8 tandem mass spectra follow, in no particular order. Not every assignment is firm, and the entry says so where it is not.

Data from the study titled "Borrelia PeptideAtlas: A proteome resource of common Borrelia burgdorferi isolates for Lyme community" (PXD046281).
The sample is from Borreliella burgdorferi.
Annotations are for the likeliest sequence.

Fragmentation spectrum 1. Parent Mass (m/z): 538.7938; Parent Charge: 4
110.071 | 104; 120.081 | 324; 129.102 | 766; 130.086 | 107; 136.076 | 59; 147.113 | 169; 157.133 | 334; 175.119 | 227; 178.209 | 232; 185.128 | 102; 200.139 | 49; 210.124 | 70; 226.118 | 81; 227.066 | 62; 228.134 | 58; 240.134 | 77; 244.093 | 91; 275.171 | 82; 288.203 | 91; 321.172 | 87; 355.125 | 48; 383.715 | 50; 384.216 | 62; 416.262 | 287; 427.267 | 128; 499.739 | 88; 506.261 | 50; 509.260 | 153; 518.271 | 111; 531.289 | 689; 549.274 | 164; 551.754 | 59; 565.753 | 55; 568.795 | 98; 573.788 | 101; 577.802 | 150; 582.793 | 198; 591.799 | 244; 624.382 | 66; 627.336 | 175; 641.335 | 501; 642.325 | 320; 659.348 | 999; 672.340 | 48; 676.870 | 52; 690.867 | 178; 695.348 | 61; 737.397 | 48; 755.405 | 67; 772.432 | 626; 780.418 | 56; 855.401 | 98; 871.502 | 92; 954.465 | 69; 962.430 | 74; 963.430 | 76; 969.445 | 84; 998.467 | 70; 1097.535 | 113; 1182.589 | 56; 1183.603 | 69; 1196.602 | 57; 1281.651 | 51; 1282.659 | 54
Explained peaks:
y1 +R 175.119
y2 +I 288.203
y3 +Q 416.262
y4 +D 531.289
y5 +Q 659.348
y6 +L 772.432
y7 +V 871.502
b2 +AI 185.128
b4 +KN 427.267
b11 1182.589
b11++ 591.799
b12 +V 1281.651
b12++ 641.335
b13++ +V 690.867
y5-NH3 642.325
y5-H2O++ 321.172
y6-NH3 755.405
b10-H2O++ 509.260
b11-H2O++ 582.793
a2 157.133
internal QD 244.093
imm(H) 110.071
imm(F) 120.081
b11 iso1 1183.603
b12 iso1 1282.659
Likeliest peptide: AIKNPAN(+0.98)HTSFVVLQDQIR, fairly high / AIKN(+0.98)PANHTSFVVLQDQIR, very low
Calculated mass: 2151.1437 Da
Precursor neutral mass: 2151.146 Da

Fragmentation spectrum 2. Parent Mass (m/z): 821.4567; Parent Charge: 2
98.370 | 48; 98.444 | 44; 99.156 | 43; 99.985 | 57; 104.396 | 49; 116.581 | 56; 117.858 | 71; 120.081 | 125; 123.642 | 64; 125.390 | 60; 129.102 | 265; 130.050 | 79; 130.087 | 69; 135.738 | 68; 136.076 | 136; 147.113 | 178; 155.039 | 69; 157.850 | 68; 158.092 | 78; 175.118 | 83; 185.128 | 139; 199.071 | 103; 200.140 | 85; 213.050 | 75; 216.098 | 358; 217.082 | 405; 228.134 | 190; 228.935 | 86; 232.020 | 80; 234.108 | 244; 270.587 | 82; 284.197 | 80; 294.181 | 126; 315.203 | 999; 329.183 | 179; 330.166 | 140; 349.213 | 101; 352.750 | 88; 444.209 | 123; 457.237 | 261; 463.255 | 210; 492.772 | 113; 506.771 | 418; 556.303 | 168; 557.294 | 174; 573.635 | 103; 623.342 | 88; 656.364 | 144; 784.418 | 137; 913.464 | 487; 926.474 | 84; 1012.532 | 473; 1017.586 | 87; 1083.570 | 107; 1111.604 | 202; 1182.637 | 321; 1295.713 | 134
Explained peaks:
y2 +NT 234.108
b4 444.209
b5 +I 557.294
b6 +V 656.364
b7 +Q 784.418
b8 +E 913.464
b8++ 457.237
b9 +V 1012.532
b9++ 506.771
b10 +V 1111.604
b10++ 556.303
b11 +A 1182.637
b12 +L 1295.713
y2-H2O 216.098
y2-NH3 217.082
y3-H2O 329.183
y3-NH3 330.166
internal AL 185.128
internal AK 200.140
internal VQ 228.134
internal VAL 284.197
Likeliest peptide: N(+0.98)AKEIVQEVVALLNT, high
Calculated mass: 1640.8985 Da
Precursor neutral mass: 1640.899 Da

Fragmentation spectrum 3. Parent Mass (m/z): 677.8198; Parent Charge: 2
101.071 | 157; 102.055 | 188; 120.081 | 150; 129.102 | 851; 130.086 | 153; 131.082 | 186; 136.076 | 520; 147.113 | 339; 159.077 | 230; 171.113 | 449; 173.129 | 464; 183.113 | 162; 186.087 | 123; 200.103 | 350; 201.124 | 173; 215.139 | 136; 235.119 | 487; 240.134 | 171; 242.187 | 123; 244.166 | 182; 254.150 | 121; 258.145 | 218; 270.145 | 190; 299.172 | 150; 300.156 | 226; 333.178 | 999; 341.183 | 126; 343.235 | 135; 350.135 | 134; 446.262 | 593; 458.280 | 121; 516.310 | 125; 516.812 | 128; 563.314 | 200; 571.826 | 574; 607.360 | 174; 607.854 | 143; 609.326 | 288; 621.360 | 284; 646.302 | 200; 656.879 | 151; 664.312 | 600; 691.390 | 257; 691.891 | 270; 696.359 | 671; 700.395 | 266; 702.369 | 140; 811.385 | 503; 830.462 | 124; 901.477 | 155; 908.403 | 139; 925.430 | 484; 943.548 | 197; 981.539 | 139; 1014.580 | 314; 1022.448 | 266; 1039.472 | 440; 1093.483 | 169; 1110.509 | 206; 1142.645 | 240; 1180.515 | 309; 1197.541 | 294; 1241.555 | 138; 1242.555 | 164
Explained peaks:
y1 +K 147.113
y3 +GE 333.178
y4 +I 446.262
y5 +Y 609.326
y6 +S 696.359
y7 +D 811.385
y8 +N 925.430
y9 +N 1039.472
y10 +A 1110.509
y11 +S 1197.541
y1-H2O 129.102
y1-NH3 130.086
y2-H2O 258.145
y8-NH3 908.403
y9-NH3 1022.448
y10-NH3 1093.483
y11-NH3 1180.515
a2 215.139
internal IGE 300.156
imm(E) 102.055
imm(Y) 136.076
Likeliest peptide: (+42.01)-ISANNDSYIGEK at M+2, fairly high
Calculated mass: 1351.6256 Da
Precursor neutral mass: 1353.625 Da (M+2 peak)

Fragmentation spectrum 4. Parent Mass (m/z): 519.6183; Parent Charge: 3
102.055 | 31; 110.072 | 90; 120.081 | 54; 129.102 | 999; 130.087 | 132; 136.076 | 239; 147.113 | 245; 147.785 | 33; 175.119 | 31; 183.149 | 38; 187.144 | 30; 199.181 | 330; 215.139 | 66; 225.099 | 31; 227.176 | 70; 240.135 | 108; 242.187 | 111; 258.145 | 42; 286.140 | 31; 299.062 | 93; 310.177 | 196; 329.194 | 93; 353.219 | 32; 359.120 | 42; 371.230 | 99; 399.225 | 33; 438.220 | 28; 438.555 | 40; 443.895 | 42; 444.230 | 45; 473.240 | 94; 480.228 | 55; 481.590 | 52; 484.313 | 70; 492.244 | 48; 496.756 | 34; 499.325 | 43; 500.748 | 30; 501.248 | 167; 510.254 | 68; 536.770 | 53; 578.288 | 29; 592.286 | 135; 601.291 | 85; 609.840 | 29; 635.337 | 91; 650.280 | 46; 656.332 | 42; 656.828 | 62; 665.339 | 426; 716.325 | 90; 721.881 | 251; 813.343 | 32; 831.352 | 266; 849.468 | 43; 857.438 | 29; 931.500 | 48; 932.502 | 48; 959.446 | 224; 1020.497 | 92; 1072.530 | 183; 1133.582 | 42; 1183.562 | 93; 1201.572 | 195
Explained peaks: none
Likeliest peptide: no reliable match
Precursor neutral mass: 1555.833 Da

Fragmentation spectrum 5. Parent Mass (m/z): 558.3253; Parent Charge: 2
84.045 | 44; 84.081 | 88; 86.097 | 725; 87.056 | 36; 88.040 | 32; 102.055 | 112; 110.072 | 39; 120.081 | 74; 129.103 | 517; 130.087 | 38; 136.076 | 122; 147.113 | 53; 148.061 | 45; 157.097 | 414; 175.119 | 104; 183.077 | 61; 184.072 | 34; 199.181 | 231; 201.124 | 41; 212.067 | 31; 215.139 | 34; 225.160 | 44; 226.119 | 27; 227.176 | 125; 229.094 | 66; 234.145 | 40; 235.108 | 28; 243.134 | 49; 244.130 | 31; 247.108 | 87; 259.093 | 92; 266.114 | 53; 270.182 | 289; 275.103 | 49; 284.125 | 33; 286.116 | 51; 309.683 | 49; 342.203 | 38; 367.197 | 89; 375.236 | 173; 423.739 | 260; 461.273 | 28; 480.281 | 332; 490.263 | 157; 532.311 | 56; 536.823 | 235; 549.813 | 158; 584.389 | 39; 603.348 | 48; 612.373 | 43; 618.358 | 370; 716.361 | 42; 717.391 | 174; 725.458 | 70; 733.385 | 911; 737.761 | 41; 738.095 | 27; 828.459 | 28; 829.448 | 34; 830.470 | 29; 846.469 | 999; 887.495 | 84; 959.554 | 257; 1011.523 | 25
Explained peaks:
y1 +R 175.119
y3 +SI 375.236
y4 +D 490.263
y5 +K 618.358
y5++ 309.683
y6 +D 733.385
y6++ 367.197
y7 +I 846.469
y7++ 423.739
y8 +I 959.554
y8++ 480.281
y6-NH3 716.361
y7-H2O 828.459
y7-NH3 829.448
internal II-CO 199.181
internal SI 201.124
internal II 227.176
internal DK 244.130
internal IID 342.203
imm(K-NH3) 84.081
imm(L/I) 86.097
imm(D) 88.040
Likeliest peptide: (+42.01)-IIIDKDSIR at M+1, fairly high
Calculated mass: 1113.6394 Da
Precursor neutral mass: 1114.636 Da (M+1 peak)

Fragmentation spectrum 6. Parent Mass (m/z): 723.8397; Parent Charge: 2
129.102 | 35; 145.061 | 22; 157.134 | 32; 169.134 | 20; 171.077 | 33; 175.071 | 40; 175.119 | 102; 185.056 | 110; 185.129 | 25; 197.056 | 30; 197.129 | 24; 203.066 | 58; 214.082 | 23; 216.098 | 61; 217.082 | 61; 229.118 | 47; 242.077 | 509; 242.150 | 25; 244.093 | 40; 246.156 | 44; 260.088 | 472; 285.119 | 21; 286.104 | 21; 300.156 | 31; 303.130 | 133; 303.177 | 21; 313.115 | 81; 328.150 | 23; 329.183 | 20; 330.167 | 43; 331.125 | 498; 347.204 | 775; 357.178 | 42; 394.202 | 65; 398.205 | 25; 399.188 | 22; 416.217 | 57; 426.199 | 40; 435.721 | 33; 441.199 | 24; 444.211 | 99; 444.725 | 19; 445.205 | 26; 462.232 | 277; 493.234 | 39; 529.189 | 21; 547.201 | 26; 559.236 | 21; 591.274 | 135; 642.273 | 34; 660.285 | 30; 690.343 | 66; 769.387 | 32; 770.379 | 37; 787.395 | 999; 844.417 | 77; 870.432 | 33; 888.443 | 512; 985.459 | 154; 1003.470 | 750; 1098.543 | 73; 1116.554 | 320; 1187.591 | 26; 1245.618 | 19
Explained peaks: none
Likeliest peptide: not identified
Precursor neutral mass: 1445.665 Da

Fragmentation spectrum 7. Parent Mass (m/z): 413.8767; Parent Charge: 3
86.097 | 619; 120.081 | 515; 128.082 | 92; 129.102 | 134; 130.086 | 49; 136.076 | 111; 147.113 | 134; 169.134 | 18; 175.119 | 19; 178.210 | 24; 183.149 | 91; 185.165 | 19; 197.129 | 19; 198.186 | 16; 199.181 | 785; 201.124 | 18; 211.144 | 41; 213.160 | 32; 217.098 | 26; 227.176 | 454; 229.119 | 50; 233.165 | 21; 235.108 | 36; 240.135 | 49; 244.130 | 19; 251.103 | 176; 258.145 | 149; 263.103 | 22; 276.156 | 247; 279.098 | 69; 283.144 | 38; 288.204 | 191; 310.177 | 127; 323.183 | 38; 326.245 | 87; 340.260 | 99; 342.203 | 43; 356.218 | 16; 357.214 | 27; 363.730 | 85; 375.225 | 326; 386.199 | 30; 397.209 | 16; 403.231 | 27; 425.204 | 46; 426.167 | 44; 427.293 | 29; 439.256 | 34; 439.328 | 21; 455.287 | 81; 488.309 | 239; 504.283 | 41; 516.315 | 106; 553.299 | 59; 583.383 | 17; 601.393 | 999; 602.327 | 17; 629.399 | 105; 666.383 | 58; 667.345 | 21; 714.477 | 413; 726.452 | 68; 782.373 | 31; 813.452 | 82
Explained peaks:
y1 +K 147.113
y3 +N(+0.98)L 375.225
y4 +L 488.309
y5 +L 601.393
y6 +L 714.477
y1-H2O 129.102
y1-NH3 130.086
y3-H2O 357.214
internal LLL 340.260
internal LLN(+0.98) 342.203
internal LLLN(+0.98) 455.287
imm(L/I) 86.097
Likeliest peptide: ADS(+79.97)TALLLN(+0.98)LK, low / ADST(+79.97)ALLLN(+0.98)LK, very low
Precursor neutral mass: 1238.608 Da

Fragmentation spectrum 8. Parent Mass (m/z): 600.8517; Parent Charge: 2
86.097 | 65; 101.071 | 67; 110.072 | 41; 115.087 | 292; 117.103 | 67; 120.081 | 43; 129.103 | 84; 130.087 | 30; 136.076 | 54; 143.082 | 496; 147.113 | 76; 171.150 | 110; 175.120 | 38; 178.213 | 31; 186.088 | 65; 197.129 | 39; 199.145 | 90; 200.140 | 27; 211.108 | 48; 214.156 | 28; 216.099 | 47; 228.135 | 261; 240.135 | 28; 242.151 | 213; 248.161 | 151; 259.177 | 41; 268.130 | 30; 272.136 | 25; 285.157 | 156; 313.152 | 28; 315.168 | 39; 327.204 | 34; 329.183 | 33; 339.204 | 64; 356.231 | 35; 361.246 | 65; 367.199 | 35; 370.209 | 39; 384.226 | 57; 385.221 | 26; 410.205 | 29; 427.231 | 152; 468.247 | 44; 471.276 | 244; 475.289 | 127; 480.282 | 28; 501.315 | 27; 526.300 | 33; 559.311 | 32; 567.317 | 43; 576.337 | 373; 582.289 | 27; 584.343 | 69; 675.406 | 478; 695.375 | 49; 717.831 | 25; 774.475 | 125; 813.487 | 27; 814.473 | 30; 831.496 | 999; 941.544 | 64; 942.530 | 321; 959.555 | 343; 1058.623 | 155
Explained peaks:
y1 +K 147.113
y2 +T 248.161
y3 +I 361.246
y4 +N 475.289
y5 +T 576.337
y6 +V 675.406
y7 +V 774.475
y8 +G 831.496
y9 +Q 959.555
y9++ 480.282
y10 +V 1058.623
y1-H2O 129.103
y1-NH3 130.087
y5-NH3 559.311
y8-H2O 813.487
y8-NH3 814.473
y9-H2O 941.544
y9-NH3 942.530
y9-H2O++ 471.276
internal VV-CO 171.150
internal QG 186.088
internal VV 199.145
internal VQ-CO 200.140
internal TN 216.099
internal VQ 228.135
internal VQG 285.157
internal VTN 315.168
internal TNI 329.183
internal VQGV 384.226
imm(L/I) 86.097
imm(Q) 101.071
Likeliest peptide: (+42.01)-VVQGVVTNITK at M+1, fairly high
Calculated mass: 1198.6921 Da
Precursor neutral mass: 1199.689 Da (M+1 peak)